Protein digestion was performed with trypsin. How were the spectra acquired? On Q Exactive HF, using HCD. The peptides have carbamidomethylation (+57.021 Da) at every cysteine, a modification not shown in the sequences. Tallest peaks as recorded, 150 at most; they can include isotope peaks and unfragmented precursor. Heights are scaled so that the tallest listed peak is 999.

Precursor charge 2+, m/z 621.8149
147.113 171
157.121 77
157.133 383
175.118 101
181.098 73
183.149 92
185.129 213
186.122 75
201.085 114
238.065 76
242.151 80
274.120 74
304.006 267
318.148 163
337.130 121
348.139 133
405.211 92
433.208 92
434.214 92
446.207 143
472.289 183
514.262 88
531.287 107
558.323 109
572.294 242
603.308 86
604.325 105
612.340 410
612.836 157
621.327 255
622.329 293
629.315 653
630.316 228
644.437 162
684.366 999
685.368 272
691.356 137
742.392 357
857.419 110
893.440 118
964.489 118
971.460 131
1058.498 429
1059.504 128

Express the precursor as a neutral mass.
The neutral mass is 1241.615 Da, from (m/z − 1.00728) × 2.

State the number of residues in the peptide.
11 residues in total.

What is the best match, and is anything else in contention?
ALSNDLGPNWR
Match confidence: 0.99

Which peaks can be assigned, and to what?
175.118 = y1, 572.294 = y4, 629.315 = y5, 742.392 = y6, 857.419 = y7, 971.460 = y8, 1058.498 = y9, 185.129 = b2, 157.133 = a2, 630.316 = y5 M+1, 1059.504 = y9 M+1

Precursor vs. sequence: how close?
The computed m/z is 621.8149; the error is therefore 0.0 ppm.